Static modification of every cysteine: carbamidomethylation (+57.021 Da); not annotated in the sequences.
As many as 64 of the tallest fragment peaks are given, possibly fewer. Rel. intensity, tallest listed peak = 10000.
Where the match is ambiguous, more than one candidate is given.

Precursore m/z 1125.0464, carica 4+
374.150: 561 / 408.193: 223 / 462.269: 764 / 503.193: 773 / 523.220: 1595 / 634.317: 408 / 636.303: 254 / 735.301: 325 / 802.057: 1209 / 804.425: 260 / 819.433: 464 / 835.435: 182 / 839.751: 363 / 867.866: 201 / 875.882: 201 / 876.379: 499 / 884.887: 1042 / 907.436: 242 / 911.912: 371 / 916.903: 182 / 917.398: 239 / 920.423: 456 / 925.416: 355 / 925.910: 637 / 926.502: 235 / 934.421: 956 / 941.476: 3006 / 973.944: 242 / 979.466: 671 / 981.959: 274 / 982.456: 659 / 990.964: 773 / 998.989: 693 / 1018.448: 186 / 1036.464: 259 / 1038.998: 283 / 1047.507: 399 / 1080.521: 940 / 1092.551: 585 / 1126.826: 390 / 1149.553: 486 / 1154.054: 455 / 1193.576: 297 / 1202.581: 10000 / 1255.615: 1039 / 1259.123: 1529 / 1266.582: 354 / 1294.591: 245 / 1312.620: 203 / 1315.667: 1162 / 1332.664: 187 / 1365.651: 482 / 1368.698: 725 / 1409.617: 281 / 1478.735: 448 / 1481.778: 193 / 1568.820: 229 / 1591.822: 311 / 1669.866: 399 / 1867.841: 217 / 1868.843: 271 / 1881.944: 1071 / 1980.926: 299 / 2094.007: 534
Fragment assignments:
374.150 → b3
408.193 → int. PFY
462.269 → y4
503.193 → b4
523.220 → int. PFYD
634.317 → y6
735.301 → int. PFYDPD
802.057 → y21³⁺
819.433 → y8
835.435 → y15²⁺
839.751 → y22³⁺
875.882 → b16-H2O²⁺
876.379 → b16-NH3²⁺
884.887 → b16²⁺
925.416 → b17-H2O²⁺
925.910 → b17-NH3²⁺
934.421 → b17²⁺
941.476 → y17²⁺
979.466 → y9
981.959 → b18-H2O²⁺
982.456 → b18-NH3²⁺
990.964 → b18²⁺
998.989 → y18²⁺
1038.998 → b19-NH3²⁺
1047.507 → b19²⁺
1080.521 → y19²⁺
1092.551 → y10
1154.054 → y20²⁺
1193.576 → y21-H2O²⁺
1202.581 → y21²⁺
1255.615 → y11
1259.123 → y22²⁺
1294.591 → b11
1315.667 → y23²⁺
1368.698 → y12
1409.617 → b12
1481.778 → y13
1568.820 → y14
1669.866 → y15
1867.841 → b17
1868.843 → b17 13C
1881.944 → y17
1980.926 → b18
2094.007 → b19
Sequence: NMQEPIALHEMDTSNGVLLPFYDPDTSIIYLCGKGDSSIR
Reliability: 0.99
Formula: C196H306N50O65S3; Monoisotopic mass: 4496.1338 Da; Precursor mass error: +5.0 ppm; Backbone bonds with an ion: 22 of 39; Measured neutral mass: 4496.156 Da; Order not fixed by the main ion series: N1-Q3, P5-M11, T13-G16, P24-D25, G33-K34, G35-D36, S37-R40

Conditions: Species: Homo sapiens. Sample details: strain: HEK293T; material: cells; treatment: MAGED2 R446C bait; genotype: MAGED2 R446C. The protein sample was treated with trypsin for digestion. Fragmentation by HCD.